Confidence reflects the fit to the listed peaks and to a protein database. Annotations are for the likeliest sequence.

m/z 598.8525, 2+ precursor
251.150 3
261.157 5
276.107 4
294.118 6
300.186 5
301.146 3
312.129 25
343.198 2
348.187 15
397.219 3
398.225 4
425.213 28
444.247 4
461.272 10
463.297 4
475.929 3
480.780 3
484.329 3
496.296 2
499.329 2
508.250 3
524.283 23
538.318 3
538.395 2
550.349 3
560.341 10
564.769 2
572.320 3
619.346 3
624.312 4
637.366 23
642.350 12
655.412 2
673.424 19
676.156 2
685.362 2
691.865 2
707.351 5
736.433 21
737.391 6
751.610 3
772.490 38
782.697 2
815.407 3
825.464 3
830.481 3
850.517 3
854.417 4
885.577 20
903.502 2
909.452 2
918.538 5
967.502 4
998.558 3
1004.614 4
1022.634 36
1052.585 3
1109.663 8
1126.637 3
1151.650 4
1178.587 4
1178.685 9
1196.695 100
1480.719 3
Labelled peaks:
261.16	y2 +NK
348.19	y3 +S
461.27	y4 +I
560.34	y5 +V
673.42	y6 +L
772.49	y7 +V
885.58	y8 +I
1022.63	y9 +H
1109.66	y10 +S
312.13	b3 +SSH
425.21	b4 +I
524.28	b5 +V
637.37	b6 +L
736.43	b7 +V
444.25	y4-NH3
655.41	y6-H2O
1004.61	y9-H2O
294.12	b3-H2O
918.54	b9-H2O
397.22	a4
1196.70	precursor
251.15	int HI
Best candidate: SSHIVLVISNK [very high]
PTMs: none
Calculated mass: 1195.6925 Da
Precursor error: -1.7 ppm
Intensity explained: 74%
Bond coverage: 9 of 10
Protein match: Trifunctional purine biosynthetic protein adenosine-3 (Gart, Q64737)
Protein's organism: Mus musculus
Specificity: one end was not made by the enzyme

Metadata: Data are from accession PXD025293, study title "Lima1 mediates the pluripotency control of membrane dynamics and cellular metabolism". The sample comes from Mus musculus. Sample details: treatment: proximity-dependent biotinylation of Lima1 interactors; extract: anti-biotin antibody enrichment of biotinylated peptides. Proteins were subjected to digestion with trypsin. Spectra were acquired on timsTOF Pro. The peak lists were processed by MaxQuant, which moves fragments of known charge to their 1+ m/z.